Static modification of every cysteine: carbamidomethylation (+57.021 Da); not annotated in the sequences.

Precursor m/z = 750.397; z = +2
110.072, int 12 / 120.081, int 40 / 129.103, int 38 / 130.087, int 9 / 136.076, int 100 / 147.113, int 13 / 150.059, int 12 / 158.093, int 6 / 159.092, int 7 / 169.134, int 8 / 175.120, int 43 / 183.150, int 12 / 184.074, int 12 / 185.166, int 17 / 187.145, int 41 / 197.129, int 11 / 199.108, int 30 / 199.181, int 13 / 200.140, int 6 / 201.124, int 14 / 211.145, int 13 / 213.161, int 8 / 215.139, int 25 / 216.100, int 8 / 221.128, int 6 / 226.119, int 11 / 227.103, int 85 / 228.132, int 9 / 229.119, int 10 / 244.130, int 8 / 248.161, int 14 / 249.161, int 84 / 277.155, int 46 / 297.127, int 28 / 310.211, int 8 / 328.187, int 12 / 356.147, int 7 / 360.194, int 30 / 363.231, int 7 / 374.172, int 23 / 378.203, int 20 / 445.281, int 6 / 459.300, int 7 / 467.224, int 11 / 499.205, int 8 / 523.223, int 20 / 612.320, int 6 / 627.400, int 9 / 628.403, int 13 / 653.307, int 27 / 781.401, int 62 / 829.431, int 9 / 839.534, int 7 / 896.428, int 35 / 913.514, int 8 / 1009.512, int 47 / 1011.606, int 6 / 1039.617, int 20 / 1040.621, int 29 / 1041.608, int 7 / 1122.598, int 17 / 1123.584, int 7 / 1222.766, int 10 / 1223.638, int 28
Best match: YLTILDKWYER 0.99
Modified residues: none; Chemical formula: C72H106N16O19; Explained intensity: 52%; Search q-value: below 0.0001; Neutral mass: 1498.779 Da; Order not shown by the fragments: Y1-L2, Y9-E10
Labelled peaks: 136.076 imm. Y; 158.093 y(1)-17; 159.092 imm. W; 175.120 y(1); 187.145 int LT-28; 197.129 int LT-18; 201.124 int LD-28; 215.139 int LT; 229.119 int LD; 244.130 int DK; 249.161 a(2); 277.155 b(2); 360.194 b(3)-18; 378.203 b(3); 467.224 y(3); 612.320 y(9)^2; 653.307 y(4); 781.401 y(5); 896.428 y(6); 1009.512 y(7); 1122.598 y(8); 1223.638 y(9)

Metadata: Sampled organism(s): Neurospora crassa. Sample details: strain: FGSC 2489; genotype: wild type; medium: Vogel's salts, pre-grown on 2% sucrose; treatment: cellobiose; dose: 0.5%; time: 2 minute. Digestion: trypsin. Measured on Q Exactive.